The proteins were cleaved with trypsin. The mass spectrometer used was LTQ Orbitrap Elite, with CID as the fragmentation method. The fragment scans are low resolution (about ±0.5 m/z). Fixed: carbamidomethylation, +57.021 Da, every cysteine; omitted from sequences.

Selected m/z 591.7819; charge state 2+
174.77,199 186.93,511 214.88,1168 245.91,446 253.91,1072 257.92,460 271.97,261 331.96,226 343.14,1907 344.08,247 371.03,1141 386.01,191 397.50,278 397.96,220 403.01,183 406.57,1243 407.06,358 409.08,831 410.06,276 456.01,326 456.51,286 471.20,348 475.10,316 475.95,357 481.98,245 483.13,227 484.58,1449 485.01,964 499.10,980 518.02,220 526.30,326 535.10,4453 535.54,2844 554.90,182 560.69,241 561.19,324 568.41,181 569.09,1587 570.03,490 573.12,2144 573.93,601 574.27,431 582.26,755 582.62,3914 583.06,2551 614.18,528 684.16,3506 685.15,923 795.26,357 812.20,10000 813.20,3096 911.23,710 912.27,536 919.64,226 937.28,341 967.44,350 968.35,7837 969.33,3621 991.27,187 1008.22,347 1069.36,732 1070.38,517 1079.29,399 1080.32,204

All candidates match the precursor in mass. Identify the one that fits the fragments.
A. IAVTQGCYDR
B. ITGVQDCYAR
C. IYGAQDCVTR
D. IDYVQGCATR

B
How many b and y ions match? 5 for A, 21 for B, 4 for C and 4 for D.

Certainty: high
Fragment assignments:
186.93  a2
214.88  b2
245.91  y2
253.91  b3-H2O
271.97  b3
343.14  a4
371.03  b4
406.57  y6++
409.08  y3
410.06  y3 isotope
471.20  a5
484.58  y8++
499.10  b5
535.10  y9++
569.09  y4
570.03  y4 isotope
582.62  p-H2O++
614.18  b6
684.16  y5
685.15  y5 isotope
795.26  y6-NH3
812.20  y6
813.20  y6 isotope
911.23  y7
937.28  b8
968.35  y8
969.33  y8 isotope
991.27  b9-NH3
1008.22  b9
1069.36  y9
1070.38  y9 isotope